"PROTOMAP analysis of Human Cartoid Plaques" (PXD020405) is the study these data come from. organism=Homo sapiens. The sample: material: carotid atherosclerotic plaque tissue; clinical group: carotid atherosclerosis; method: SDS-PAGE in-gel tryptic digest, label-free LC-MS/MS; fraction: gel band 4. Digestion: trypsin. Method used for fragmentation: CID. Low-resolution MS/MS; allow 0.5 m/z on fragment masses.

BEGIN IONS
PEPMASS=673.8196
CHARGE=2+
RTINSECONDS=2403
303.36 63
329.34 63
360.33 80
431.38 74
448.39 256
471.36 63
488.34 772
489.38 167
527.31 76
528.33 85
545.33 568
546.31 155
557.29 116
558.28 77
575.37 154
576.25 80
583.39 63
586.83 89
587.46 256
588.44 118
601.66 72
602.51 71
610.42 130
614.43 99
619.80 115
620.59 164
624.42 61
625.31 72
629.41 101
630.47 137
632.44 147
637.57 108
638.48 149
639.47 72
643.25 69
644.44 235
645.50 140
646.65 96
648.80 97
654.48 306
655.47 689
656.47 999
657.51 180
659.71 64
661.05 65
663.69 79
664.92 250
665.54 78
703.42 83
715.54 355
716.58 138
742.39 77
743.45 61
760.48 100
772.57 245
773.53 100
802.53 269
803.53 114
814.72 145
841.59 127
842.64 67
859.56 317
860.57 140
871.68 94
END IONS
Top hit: SGSDE[Carbamidomethyl]VQVGQQR
Estimated confidence: tentative, 50%
Not ruled out: SGSD[Carbamidomethyl]EVQVGQQR - speculative, 25%
The peaks do not settle the modification site.
Identified fragments for the first candidate: 303.36: y2 +QR, 431.38: y3 +Q, 488.34: y4 +G, 587.46: y5 +V, 715.54: y6 +Q, 814.72: y7 +V, 630.47: y11++, 632.44: b6, 760.48: b7 +Q, 859.56: b8 +V, 471.36: y4-NH3, 329.34: b4-H2O, 614.43: b6-H2O, 742.39: b7-H2O, 841.59: b8-H2O, 664.92: prec-H2O++, 489.38: y4 isotope, 588.44: y5 isotope, 716.58: y6 isotope, 860.57: b8 isotope